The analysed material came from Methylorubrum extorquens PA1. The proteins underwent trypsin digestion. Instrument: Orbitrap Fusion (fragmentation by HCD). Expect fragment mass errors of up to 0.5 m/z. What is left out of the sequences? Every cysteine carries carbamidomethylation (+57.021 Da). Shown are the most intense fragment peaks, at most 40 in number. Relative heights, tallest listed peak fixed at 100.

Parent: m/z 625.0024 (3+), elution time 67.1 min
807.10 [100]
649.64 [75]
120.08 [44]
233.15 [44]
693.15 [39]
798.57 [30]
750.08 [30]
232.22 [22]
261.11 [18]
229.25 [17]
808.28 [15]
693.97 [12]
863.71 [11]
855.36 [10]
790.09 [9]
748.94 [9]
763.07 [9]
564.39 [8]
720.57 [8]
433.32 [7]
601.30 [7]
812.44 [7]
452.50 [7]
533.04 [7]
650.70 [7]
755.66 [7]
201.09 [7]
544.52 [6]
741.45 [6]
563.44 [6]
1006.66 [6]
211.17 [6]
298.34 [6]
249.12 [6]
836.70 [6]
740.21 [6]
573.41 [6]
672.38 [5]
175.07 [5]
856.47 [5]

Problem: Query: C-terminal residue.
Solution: It is arginine (R).

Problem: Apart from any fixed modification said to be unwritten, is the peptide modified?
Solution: No.

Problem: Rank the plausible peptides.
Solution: {"FLNNSPIAIATLDRDGR": "near certain, 99%"}

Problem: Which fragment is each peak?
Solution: 120.08 Imm-F, 175.07 y1, 232.22 y2, 233.15 a2, 261.11 b2, 433.32 y12+++, 452.50 y8++, 544.52 y10++, 649.64 y12++, 693.15 y13++, 750.08 y14++, 807.10 y15++, 812.44 b15-H2O++, 863.71 y16++

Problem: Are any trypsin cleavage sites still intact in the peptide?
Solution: 1 left uncut: after R14.

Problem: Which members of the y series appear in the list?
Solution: y1, y2, y8, y10, y12, y13, y14, y15 and y16.

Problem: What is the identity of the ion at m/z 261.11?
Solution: The m/z 261.11 peak is b2, meaning the first 2 residues (FL), charge 1+.